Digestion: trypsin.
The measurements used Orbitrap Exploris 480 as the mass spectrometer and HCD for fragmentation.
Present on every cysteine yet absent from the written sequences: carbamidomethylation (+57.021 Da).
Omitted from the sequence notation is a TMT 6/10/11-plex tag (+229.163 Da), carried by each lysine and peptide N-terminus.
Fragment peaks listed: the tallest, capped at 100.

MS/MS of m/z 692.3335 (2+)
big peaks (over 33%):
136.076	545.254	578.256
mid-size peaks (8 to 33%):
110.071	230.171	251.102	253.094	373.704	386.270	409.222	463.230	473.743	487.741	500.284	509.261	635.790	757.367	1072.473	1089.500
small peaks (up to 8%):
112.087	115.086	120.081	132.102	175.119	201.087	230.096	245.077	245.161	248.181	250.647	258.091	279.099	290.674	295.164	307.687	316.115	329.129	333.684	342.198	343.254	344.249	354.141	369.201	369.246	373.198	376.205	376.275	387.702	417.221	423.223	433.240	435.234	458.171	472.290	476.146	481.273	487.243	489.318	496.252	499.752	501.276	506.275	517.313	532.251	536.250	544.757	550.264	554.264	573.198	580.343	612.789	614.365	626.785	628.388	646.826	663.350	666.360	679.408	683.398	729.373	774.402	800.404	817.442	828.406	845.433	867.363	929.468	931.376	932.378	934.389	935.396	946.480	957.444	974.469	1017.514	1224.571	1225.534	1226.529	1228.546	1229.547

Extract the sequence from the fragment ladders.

Converting the precursor at m/z 692.3335 (2+) to neutral mass gives 1382.652 Da.

y ions, from the C-terminus, starting at water plus a proton (19.018):
y1 132.102: +113.084 = L/I
y2 295.164: +163.062 = Y
y(n) 867.363: +572.199 = a stretch that the mass alone does not identify
Delta (MH+ - last y): 516.30 = a gap that may be M + R, or T + W, after taking off the terminal +229.16 (this step gives no order)

Starting from a proton (1.007), the b series reads from the N-terminus:
b1 386.270: +385.263 = R with the terminal +229.16
b2 517.313: +131.043 = M
b3 614.365: +97.052 = P
b4 774.402: +160.037 = C(+57.02)
b5 845.433: +71.031 = A
b6 974.469: +129.036 = E
b7 1089.500: +115.031 = D
Last b ion to whole peptide (MH+, less water): 276.15 = a gap that may be L/I + Y (this step gives no order)

Calculated mass 1382.653 Da; matched peptide RMPCAEDYL. The steps do not tell L from I, so the letters chosen there are not shown by the ladders.

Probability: 0.99
Fragment matches: 112.087 = imm R-NH3; 132.102 = y1+; 136.076 = imm Y; 201.087 = internal AE; 230.096 = internal PC-CO; 230.171 = tag ion; 245.077 = internal ED; 251.102 = internal DY-CO; 258.091 = internal PC; 279.099 = internal DY; 295.164 = y2+; 316.115 = internal AED; 329.129 = internal PCA; 386.270 = b1+; 387.702 = b4++; 423.223 = b5++; 458.171 = internal PCAE; 476.146 = internal CAED; 487.741 = b6++; 489.318 = a2+; 500.284 = b2-NH3+; 517.313 = b2+; 536.250 = b7-H2O++; 545.254 = b7++; 573.198 = internal PCAED; 614.365 = b3+; 626.785 = b8++; 757.367 = b4-NH3+; 774.402 = b4+; 817.442 = a5+; 828.406 = b5-NH3+; 845.433 = b5+; 867.363 = y7+; 946.480 = a6+; 957.444 = b6-NH3+; 974.469 = b6+; 1072.473 = b7-NH3+; 1089.500 = b7+